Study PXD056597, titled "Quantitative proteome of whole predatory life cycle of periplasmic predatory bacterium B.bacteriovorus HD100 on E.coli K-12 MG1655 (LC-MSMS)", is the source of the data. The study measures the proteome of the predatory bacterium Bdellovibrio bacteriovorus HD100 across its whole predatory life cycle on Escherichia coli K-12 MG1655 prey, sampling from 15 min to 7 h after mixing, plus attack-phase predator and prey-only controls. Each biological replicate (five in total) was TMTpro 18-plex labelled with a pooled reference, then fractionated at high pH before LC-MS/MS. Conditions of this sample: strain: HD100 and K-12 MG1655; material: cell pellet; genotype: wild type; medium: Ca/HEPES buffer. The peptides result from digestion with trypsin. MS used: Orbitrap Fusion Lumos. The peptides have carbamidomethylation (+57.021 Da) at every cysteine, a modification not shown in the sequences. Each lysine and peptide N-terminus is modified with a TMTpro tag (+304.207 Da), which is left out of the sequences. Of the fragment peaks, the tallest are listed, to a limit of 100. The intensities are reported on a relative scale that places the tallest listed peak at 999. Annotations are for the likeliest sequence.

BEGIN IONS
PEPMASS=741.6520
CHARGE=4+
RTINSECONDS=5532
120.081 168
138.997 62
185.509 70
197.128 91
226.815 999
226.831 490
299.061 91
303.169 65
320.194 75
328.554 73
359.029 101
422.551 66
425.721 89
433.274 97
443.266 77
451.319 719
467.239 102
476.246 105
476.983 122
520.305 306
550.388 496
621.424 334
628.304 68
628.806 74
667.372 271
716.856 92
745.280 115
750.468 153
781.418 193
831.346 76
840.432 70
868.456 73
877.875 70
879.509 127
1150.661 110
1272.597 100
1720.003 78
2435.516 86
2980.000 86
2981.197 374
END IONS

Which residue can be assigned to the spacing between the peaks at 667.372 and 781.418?
Between the peaks lies a gap of 114.046, matching asparagine (N), for which the residue mass is 114.043.

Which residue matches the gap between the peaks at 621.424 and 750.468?
Taking the difference yields 129.044, in agreement with glutamate (E), residue mass 129.043.

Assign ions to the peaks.
y1 +K = 451.319 | y2 +V = 550.388 | y3 +A = 621.424 | y4 +E = 750.468 | y5 +E = 879.509 | y8 +ASI = 1150.661 | b1 +Q = 433.274 | b2 +S = 520.305 | b3 +F = 667.372 | b4 +N = 781.418 | b9 = 1272.597 | int(PV) = 197.128 | int(PVVF) = 443.266 | imm F = 120.081

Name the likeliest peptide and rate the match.
QSFNSTESSPVVFVASIEEAVK
Confidence: near certain, 99%

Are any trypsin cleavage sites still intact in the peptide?
There are none.